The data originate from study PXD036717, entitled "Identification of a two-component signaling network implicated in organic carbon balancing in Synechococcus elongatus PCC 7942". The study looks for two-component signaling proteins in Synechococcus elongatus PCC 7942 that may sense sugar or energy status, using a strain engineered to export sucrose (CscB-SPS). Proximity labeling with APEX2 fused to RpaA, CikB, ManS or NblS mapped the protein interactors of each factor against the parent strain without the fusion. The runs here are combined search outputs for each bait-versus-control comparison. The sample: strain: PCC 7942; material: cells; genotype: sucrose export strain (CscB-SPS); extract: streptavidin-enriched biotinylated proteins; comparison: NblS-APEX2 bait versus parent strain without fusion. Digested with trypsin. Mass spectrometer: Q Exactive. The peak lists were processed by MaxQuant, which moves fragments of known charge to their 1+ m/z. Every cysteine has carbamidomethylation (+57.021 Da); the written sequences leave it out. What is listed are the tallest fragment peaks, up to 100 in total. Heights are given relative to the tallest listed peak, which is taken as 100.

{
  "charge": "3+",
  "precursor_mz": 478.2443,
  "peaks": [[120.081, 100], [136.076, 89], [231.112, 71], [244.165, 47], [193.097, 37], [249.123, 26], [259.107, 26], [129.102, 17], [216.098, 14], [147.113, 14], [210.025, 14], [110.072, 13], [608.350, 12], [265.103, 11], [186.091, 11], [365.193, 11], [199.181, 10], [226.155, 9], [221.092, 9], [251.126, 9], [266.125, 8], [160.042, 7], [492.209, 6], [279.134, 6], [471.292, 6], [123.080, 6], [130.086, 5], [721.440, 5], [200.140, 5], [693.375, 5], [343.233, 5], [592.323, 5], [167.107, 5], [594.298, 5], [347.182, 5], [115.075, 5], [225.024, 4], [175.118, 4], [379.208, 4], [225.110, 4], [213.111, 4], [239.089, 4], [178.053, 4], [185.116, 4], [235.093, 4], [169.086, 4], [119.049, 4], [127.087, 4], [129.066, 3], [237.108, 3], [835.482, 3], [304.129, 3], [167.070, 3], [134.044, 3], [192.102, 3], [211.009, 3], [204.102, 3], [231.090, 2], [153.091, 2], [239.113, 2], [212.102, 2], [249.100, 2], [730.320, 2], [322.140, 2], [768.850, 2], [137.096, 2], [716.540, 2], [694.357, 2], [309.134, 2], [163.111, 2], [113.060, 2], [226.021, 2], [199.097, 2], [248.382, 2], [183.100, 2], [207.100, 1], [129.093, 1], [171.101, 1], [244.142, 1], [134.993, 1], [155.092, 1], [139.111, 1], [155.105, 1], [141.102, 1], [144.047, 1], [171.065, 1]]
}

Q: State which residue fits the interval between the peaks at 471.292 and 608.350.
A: The distance between the peaks is 137.058, which fits the residue mass of histidine (H), 137.059.

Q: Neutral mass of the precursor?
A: That works out to 1431.711 Da: (m/z − 1.00728) × 3.

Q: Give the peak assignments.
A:
y1 +K 147.11
y2 +P 244.17
y3 +V 343.23
y4 +Q 471.29
y5 +H 608.35
y6 +I 721.44
y7 +N 835.48
y1-18 129.10
y1-17 130.09
y2-18 226.16
b2-18 259.11
a2 249.12
int(GY-28) 193.10
int(TN) 216.10
int(GY) 221.09
int(HQ) 266.13
int(GYT-18) 304.13
int(GYT) 322.14
int(NIH) 365.19
int(IHQ) 379.21
Imm-H 110.07
Imm-F 120.08
Imm-Y 136.08

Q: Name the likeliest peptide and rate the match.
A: EFGYTNIHQVPK, 0.99

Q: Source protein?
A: Large ribosomal subunit protein uL5 (rplE, Q31L19), residues 18 to 29.

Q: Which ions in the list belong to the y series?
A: y1, y2, y3, y4, y5, y6 and y7.